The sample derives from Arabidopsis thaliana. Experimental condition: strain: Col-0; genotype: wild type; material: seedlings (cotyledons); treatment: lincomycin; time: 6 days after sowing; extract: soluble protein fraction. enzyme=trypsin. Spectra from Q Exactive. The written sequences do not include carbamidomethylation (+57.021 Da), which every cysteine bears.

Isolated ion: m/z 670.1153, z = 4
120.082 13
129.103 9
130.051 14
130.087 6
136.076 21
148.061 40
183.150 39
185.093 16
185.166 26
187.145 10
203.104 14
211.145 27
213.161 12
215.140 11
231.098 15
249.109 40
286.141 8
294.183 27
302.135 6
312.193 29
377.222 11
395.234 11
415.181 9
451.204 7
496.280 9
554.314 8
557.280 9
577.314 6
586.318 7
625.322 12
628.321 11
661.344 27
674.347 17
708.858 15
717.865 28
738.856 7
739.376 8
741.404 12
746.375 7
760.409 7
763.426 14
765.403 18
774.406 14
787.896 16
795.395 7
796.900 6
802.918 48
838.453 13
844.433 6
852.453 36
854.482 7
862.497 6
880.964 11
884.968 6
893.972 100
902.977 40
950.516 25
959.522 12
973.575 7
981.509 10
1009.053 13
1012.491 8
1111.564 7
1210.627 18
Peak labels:
148.061  y1
249.109  y2
451.204  y4
661.344  y6
760.409  y7
213.161  b2
554.314  b5
1012.491  b10
1111.564  b11
1210.627  b12
674.347  b13(2+)
717.865  b14(2+)
774.406  b15(2+)
802.918  b16(2+)
852.453  b17(2+)
902.977  b18(2+)
959.522  b19(2+)
1009.053  b20(2+)
130.051  y1-18
231.098  y2-18
708.858  b14-18(2+)
765.403  b15-18(2+)
893.972  b18-18(2+)
950.516  b19-18(2+)
185.166  a2
183.150  int PI-28
185.093  int TT-18
187.145  int TI-28
203.104  int TT
211.145  int PI
215.140  int TI
294.183  int PIT-18
302.135  int SDV
312.193  int PIT
120.082  imm. F
Candidates, best first:
- IVGFHGQASDVVHSIGVTIVPITTTE (prob. 0.99)
Mods: none
Intensity explained: 74%
Bond coverage: 16 of 25
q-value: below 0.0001
Precursor neutral mass: 2676.432 Da
Residues the ladder does not order: I1-V2, G3-H5, G6-D10, P21-I22